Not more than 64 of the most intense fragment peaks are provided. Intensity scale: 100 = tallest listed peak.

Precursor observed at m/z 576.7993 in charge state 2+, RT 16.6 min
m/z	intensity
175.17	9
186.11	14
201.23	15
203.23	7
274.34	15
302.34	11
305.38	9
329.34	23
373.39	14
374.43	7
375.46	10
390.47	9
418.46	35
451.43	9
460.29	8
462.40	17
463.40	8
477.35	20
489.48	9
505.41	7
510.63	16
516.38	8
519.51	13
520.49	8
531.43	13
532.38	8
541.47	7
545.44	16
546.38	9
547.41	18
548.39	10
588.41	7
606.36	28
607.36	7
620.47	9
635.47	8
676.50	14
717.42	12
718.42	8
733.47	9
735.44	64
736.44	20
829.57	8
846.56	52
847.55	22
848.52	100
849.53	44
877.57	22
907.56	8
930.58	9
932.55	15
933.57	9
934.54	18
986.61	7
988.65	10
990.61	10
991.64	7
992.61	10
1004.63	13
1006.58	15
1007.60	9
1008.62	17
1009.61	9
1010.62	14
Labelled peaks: 175.17 = y1 +R, 477.35 = y4 +C[Carbamidomethyl]AA, 606.36 = y5 +E, 735.44 = y6 +E, 418.46 = b1 +[iTRAQ8plex]-I, 547.41 = b2 +E, 676.50 = b3 +E, 907.56 = b5 +C[Carbamidomethyl]A, 460.29 = y4-NH3, 588.41 = y5-H2O, 717.42 = y6-H2O, 390.47 = a1, 519.51 = a2, 607.36 = y5 isotope, 736.44 = y6 isotope
First choice: [iTRAQ8plex]-IEEC[Carbamidomethyl]AAR
Confidence: 75%
Lower-ranked matches: anything else (prob. 25%)
Measured neutral mass: 1151.584 Da

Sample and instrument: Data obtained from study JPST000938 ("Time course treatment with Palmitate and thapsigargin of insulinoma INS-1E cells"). Taxonomy: Rattus rattus. Rat INS-1E insulinoma cells were treated with palmitate or thapsigargin over a time course (0, 4, 16, 24 h) in biological duplicate, each set labelled with iTRAQ 8-plex. The study maps the beta-cell proteome response to lipotoxicity and ER stress. Sample details: material: INS-1E insulinoma cells; strain: INS-1E. Enzymatic digestion was performed using trypsin. The instrument in this experiment was LTQ Orbitrap Velos; ions were fragmented by CID. Fragment masses are of low resolution, good to about 0.5 m/z.